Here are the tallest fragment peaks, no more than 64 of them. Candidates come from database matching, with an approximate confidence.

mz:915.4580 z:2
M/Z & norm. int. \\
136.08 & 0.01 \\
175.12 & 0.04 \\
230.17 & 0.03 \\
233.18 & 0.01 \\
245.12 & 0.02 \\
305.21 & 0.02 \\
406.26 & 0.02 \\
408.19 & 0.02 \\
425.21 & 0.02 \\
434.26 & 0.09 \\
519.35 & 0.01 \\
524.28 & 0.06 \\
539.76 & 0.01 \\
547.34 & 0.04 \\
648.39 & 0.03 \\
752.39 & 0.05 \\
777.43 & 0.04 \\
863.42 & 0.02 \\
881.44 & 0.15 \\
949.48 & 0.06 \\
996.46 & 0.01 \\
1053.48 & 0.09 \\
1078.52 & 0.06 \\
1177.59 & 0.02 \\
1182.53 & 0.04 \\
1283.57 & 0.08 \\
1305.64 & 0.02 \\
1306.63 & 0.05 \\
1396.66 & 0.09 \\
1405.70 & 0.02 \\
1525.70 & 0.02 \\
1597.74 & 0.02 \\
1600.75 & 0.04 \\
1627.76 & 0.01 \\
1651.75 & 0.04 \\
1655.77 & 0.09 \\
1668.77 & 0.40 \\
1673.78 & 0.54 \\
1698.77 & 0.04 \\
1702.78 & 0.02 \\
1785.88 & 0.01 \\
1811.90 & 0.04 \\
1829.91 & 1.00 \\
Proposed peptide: [TMTpro]-EITEGDEVEVYSR 99%
Calculated monoisotopic mass: 1828.9015 Da | Error: -0.0 ppm | Bonds covered: 11 of 12
Fragment annotation:
| m/z | ion |
|---|---|
| 175.12 | y1+ |
| 425.21 | y3+ |
| 524.28 | y4+ |
| 752.39 | y6+ |
| 881.44 | y7+ |
| 996.46 | y8+ |
| 1053.48 | y9+ |
| 1182.53 | y10+ |
| 1283.57 | y11+ |
| 1396.66 | y12+ |
| 434.26 | b1+ |
| 547.34 | b2+ |
| 648.39 | b3+ |
| 777.43 | b4+ |
| 949.48 | b6+ |
| 1078.52 | b7+ |
| 1177.59 | b8+ |
| 1306.63 | b9+ |
| 1405.70 | b10+ |
| 245.12 | y2-NH3+ |
| 408.19 | y3-NH3+ |
| 863.42 | y7-H2O+ |
| 406.26 | a1+ |
| 519.35 | a2+ |
| 1829.91 | precursor+ |
| 136.08 | imm Y |
| 305.21 | cleaved tag |

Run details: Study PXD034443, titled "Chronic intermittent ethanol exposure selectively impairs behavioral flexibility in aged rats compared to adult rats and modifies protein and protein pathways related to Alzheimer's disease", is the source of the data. Source species: Rattus norvegicus. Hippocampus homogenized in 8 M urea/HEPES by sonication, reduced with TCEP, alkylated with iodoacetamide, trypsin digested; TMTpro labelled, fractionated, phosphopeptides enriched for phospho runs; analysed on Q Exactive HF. Conditions of this sample: material: hippocampus; time: young adult (8 weeks old at start); tmt mix: ethanol gavage and water gavage rats; fraction: 24. Digestion of the proteins employed trypsin. Instrument = Q Exactive HF.